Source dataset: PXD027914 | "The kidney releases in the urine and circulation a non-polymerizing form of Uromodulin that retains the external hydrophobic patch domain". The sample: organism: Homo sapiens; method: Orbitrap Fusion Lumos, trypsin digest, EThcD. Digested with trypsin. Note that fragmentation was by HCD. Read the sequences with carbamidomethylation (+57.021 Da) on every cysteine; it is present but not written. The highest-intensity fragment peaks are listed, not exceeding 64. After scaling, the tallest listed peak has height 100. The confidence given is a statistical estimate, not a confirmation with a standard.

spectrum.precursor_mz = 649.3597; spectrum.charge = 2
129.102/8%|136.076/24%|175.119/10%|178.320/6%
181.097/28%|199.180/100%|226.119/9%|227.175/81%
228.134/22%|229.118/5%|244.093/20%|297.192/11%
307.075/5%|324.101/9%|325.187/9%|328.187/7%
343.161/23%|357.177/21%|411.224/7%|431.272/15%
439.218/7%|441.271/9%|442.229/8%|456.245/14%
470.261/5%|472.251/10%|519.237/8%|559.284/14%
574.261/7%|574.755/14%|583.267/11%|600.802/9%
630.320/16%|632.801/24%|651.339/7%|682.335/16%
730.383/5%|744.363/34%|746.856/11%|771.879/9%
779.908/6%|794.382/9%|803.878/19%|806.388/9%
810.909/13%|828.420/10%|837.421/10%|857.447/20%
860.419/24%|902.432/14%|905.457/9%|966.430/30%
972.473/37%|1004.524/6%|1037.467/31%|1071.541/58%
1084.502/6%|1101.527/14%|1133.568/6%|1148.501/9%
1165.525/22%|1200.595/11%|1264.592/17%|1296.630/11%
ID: IIVDLNASPEAR (confidence 99%)
Mods: none; Molecular formula: C56H96N16O19; Intensity explained: 40%; Cleavage: one end was not made by the enzyme
Fragment assignments: 175.119 -> y1, 199.180 -> a2, 227.175 -> b2, 328.187 -> IVD internal, 343.161 -> DLN internal, 441.271 -> b4, 442.229 -> VDLN internal, 472.251 -> y4, 559.284 -> y5, 630.320 -> y6, 744.363 -> y7, 857.447 -> y8, 972.473 -> y9, 1071.541 -> y10